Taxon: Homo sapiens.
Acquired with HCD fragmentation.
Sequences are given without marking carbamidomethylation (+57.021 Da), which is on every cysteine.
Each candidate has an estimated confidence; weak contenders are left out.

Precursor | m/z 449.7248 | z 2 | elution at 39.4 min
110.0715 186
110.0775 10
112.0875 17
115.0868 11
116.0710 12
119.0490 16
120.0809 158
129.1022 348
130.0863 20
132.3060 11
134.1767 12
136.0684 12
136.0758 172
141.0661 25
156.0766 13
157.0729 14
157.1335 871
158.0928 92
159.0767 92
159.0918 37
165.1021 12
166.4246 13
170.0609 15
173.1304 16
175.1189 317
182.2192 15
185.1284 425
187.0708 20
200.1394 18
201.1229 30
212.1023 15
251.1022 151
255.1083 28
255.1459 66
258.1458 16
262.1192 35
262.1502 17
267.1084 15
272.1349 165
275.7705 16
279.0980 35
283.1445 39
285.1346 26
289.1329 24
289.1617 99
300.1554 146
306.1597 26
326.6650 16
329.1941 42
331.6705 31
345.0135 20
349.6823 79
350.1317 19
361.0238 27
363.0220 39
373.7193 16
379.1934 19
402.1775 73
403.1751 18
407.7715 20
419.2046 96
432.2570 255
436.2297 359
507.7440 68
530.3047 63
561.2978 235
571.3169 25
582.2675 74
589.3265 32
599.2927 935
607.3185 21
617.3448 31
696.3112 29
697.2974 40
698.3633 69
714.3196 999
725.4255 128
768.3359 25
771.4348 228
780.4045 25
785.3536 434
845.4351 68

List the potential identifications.
- LADYFNR 0.99

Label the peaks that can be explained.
{"imm. R-NH3": 112.0875, "imm. F": 120.0809, "imm. Y": 136.0758, "a2": 157.1335, "y1-NH3": 158.0928, "internal AD-CO": 159.0767, "y1": 175.1189, "b2": 185.1284, "internal AD": 187.0708, "internal DY-CO": 251.1022, "internal FN": 262.1192, "y2-NH3": 272.1349, "internal DY": 279.0980, "y2": 289.1617, "b3": 300.1554, "internal ADY": 350.1317, "y3-NH3": 419.2046, "y3": 436.2297, "y4-NH3": 582.2675, "y4": 599.2927, "y5-H2O": 696.3112, "y5-NH3": 697.2974, "y5": 714.3196, "y6-NH3": 768.3359, "y6": 785.3536}

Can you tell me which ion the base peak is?
What appears at m/z 714.3196 is y5, namely the last 5 residues (DYFNR), charge 1+.